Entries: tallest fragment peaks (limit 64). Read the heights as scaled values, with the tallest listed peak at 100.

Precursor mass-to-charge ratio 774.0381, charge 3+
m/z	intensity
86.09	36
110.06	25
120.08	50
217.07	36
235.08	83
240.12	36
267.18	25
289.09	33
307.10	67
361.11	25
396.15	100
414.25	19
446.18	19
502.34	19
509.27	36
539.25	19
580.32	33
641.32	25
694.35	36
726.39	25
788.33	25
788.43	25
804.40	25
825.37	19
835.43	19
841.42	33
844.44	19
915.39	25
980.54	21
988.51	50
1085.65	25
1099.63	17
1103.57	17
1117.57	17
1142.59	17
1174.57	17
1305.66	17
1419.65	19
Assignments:
509.27: y4+
580.32: y5+
694.35: y6+
841.42: y7+
988.51: y8+
1174.57: y10+
1419.65: y12+
641.32: b6-H2O+
Putative peptide: TLQAMNELNMGEFFNAYAQK - 0.90
PTMs: none
Elemental formula: C102H154N26O32S2
Explained intensity: 22%
Bonds covered: 7 of 19
Source protein: Urease accessory protein UreF (ureF, A0A6F8EFB2)
Species: Helicobacter pylori
Residues the ladder does not order: T1-L8, N9-M10, G11-E12, Y17-K20

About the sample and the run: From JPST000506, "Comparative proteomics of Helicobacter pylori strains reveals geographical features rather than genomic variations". Proteins were digested with trypsin.